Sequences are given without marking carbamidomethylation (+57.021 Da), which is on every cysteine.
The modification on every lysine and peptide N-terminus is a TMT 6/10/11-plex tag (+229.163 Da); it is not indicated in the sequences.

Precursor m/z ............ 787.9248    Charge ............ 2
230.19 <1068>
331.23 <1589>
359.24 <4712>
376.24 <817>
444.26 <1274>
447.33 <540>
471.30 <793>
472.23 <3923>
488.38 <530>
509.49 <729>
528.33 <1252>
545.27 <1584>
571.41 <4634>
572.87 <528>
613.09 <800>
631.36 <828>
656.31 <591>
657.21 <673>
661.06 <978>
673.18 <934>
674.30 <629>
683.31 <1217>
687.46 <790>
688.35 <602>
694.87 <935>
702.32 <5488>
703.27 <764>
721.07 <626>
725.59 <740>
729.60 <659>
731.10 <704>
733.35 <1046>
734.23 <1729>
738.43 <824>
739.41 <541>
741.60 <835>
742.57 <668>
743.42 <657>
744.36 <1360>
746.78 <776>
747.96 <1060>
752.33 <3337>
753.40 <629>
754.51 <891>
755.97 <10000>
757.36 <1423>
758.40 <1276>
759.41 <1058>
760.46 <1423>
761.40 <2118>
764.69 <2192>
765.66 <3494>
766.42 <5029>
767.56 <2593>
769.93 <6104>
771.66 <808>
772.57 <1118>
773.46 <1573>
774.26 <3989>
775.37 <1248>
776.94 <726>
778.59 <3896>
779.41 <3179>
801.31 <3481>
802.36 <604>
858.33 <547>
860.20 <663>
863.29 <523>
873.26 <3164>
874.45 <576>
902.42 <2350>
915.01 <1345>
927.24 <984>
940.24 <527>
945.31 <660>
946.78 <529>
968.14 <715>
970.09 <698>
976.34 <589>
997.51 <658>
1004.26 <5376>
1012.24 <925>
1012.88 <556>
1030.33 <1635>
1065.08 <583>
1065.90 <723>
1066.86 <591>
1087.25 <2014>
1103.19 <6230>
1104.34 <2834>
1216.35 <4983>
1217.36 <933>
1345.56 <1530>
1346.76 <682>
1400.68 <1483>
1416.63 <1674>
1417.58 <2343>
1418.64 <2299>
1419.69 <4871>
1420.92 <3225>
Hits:
* EIVMVTQGPSER: very strong
Elemental formula: C64[13C]4H116N17[15N]O22S
Share of listed intensity explained: 40%
Backbone bonds with an ion: 9 of 11
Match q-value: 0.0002
Protein: Liprin-beta-2 (PPFIBP2, Q8ND30)
Protein positions: 315-326
Explained peaks: 331.23 a1; 359.24 b1; 444.26 a2; 472.23 b2; 488.38 y4; 545.27 y5; 571.41 b3; 656.31 y6-NH3; 673.18 y6; 702.32 b4; 703.27 b4 13C; 773.46 a5; 774.26 y7; 775.37 y7 13C; 778.59 prec-H2O^2+; 801.31 b5; 802.36 b5 13C; 873.26 y8; 902.42 b6; 1004.26 y9; 1030.33 b7; 1103.19 y10; 1104.34 y10 13C; 1216.35 y11; 1217.36 y11 13C; 1400.68 b11

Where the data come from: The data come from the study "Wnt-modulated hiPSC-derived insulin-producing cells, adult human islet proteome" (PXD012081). Sample source (organism): Homo sapiens. The sample: run type: fraction series; material: hiPSC-derived pancreatic endocrine cells and adult pancreatic islets (mixed in TMT pool); extract: basic pH reversed-phase peptide fraction. Peptides were produced with trypsin as the protease. The fragmentation method was CID, and the measurements were made on Orbitrap Fusion. The fragment scans are low resolution (about ±0.5 m/z).